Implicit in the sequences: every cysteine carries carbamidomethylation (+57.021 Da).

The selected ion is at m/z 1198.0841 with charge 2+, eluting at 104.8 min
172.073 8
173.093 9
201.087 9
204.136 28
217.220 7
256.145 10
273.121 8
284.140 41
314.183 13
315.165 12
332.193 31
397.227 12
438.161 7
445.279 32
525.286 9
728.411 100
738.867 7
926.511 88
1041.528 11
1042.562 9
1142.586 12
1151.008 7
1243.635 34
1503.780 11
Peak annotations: internal-NG (172.073), a2 (173.093), b2 (201.087), y2 (204.136), internal-PW-CO (256.145), internal-GTN (273.121), internal-PW (284.140), y3-H2O (314.183), y3-NH3 (315.165), y3 (332.193), internal-PWL (397.227), y4 (445.279), internal-PWLQ (525.286), y6 (728.411), y8 (926.511), y9 (1041.528), y10 (1142.586), y11 (1243.635), y13 (1503.780)
Shortlist:
* AEGTNGSQFFITTDPTPWLQGK	highly likely, 90%
Modifications: none | Chemical formula: C108H159N27O35 | Calculated monoisotopic mass: 2394.1492 Da | Intensity explained: 93% | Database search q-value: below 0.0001 | Observed mass: 2394.154 Da | Order taken from the database: A1-E2, G3-F9, F10-I11, P15-T16, P17-W18, G21-K22

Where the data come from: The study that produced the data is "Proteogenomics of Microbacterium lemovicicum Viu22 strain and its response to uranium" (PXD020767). Sample: Microbacterium sp. LEw-1055. The sample: strain: Viu22. Protein cleavage by trypsin. Acquisition instrument: Q Exactive HF.